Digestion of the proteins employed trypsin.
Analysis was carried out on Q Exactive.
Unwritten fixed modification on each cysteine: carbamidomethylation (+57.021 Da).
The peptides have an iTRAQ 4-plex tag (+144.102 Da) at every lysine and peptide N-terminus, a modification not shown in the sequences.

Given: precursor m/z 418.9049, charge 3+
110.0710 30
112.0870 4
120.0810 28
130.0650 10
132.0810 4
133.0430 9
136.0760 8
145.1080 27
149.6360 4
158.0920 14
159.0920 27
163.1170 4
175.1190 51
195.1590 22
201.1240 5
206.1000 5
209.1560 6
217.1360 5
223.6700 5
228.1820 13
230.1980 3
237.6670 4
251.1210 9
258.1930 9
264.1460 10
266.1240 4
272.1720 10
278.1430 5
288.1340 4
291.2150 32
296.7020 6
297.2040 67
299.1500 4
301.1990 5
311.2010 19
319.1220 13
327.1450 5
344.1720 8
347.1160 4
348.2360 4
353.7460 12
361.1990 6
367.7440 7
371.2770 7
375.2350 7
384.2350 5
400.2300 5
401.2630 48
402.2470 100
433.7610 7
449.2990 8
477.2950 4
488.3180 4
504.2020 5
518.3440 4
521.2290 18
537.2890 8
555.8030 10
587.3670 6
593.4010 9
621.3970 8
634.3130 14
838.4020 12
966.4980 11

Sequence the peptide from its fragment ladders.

The uncharged mass of the precursor at m/z 418.9049 (3+) is 1253.693 Da.

y series read C-terminus first; origin at water plus a proton (19.018):
y1 175.1190: +156.1012 = R
y2 361.1990: +186.0800 = W
y3 521.2290: +160.0300 = C(+57.02)
y4 634.3130: +113.0840 = L/I
y6 838.4020: +204.0890 = a gap that fits F + G (order open)
The whole peptide (MH+) lies 416.30 above the last y ion, matching K(+144.10) with the terminal +144.10

What the steps support is K<204.0890>LCWR; they leave the rest open. Any L could be I.

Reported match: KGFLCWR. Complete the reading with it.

204.0890 = GF (calculated 204.090)
Its calculated mass is 1253.695 Da, and the precursor gives 1253.693.

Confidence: 99%
Peak identities:
112.0870	Imm-R-17
120.0810	Imm-F
133.0430	Imm-C(cam)
145.1080	intact tag
158.0920	y1-17
159.0920	Imm-W
175.1190	y1
209.1560	b1^2
237.6670	b2^2
311.2010	b3^2
344.1720	y2-17
361.1990	y2
367.7440	b4^2
504.2020	y3-17
521.2290	y3
593.4010	a3
621.3970	b3
634.3130	y4
838.4020	y6